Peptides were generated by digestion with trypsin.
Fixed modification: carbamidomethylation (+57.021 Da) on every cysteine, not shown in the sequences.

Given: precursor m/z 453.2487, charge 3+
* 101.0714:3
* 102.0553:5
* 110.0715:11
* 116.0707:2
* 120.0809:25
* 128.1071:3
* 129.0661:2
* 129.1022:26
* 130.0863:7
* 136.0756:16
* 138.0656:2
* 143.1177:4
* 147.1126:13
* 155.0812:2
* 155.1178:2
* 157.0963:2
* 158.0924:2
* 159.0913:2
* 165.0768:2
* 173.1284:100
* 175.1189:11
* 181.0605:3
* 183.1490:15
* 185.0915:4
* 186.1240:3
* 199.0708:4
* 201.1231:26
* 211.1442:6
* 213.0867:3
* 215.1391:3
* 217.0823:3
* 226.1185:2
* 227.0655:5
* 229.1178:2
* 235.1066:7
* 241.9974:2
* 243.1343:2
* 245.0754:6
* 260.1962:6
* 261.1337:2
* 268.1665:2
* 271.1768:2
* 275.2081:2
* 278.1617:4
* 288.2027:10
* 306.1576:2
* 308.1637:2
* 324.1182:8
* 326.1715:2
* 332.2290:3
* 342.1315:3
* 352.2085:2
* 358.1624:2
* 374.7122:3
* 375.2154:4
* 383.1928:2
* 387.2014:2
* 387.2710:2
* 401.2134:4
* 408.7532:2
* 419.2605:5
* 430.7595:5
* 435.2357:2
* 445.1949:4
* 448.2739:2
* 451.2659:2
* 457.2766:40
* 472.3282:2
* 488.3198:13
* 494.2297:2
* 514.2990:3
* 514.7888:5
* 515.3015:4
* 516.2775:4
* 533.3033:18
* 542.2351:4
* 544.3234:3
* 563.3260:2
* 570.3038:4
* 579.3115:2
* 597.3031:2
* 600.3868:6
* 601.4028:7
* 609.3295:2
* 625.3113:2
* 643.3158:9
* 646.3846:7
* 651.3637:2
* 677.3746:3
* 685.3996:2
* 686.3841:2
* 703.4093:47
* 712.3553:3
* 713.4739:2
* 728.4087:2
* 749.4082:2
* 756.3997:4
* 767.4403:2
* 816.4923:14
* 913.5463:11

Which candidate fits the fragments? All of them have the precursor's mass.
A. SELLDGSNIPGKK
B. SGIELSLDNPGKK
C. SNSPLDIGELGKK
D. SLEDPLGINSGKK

Choice D (SLEDPLGINSGKK).

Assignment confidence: 99%
Fragment ions: 102.0553 = immonium E, 129.1022 = y1-18, 130.0863 = y1-17, 147.1126 = y1, 173.1284 = a2, 183.1490 = internal-PL-28, 185.0915 = internal-DP-28, 186.1240 = internal-GK, 201.1231 = b2, 211.1442 = internal-PL, 213.0867 = internal-DP, 215.1391 = internal-LE-28, 217.0823 = internal-ED-28, 227.0655 = internal-ED-18, 243.1343 = internal-LE, 245.0754 = internal-ED, 268.1665 = internal-PLG, 275.2081 = y2, 324.1182 = internal-EDP-18, 326.1715 = internal-DPL, 332.2290 = y3, 342.1315 = internal-EDP, 352.2085 = y7^2, 358.1624 = internal-LED, 383.1928 = internal-DPLG, 408.7532 = y8^2, 419.2605 = y4, 445.1949 = b4, 448.2739 = y9-18^2, 457.2766 = y9^2, 514.7888 = y10^2, 516.2775 = y5-17, 533.3033 = y5, 570.3038 = y11-18^2, 579.3115 = y11^2, 646.3846 = y6, 685.3996 = y7-18, 686.3841 = y7-17, 703.4093 = y7, 712.3553 = b7, 816.4923 = y8, 913.5463 = y9
Further peaks fit a co-eluting peptide: ERTQQLITVLR, charge 3, m/z 452.94; its peaks: 175.1189 = y1, 288.2027 = y2, 387.2014 = b3, 387.2710 = y3, 488.3198 = y4, 601.4028 = y5, 643.3158 = b5, 756.3997 = b6